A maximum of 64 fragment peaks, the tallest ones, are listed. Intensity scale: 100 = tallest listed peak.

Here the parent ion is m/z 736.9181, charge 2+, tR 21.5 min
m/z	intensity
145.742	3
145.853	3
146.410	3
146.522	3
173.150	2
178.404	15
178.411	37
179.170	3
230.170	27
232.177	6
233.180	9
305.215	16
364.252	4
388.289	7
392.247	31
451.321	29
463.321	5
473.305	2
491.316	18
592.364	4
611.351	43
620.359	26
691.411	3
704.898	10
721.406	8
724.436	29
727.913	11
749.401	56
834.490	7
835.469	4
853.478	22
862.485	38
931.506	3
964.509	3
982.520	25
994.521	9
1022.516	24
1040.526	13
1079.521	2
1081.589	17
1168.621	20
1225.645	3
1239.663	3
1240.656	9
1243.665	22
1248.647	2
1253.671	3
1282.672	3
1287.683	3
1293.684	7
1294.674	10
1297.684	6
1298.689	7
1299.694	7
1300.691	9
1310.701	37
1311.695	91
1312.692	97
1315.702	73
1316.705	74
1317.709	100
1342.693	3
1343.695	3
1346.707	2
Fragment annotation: 451.321 -> y1+, 1022.516 -> b6+, 994.521 -> a6+, 727.913 -> precursor-H2O++, 305.215 -> intact tag
Interpretation: [TMTpro]-QELESMK[TMTpro]
Conf.: speculative, 35%

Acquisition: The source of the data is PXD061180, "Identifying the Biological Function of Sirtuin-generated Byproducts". This sample is of Homo sapiens origin. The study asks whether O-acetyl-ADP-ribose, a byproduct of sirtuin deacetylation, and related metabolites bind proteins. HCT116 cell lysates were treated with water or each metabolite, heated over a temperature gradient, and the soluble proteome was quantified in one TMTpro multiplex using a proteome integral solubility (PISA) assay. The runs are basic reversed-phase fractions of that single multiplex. Recorded for this sample: strain: HCT116; material: cell lysate; extract: soluble fraction after 48-58 °C heat gradient; multiplexed treatments: water control, O-acetyl-ADP-ribose, ADP-ribose, nicotinamide, NAD, AMP (1 mM each). Enzymatic digestion was performed using trypsin. Data were collected with HCD fragmentation on Orbitrap Fusion Lumos.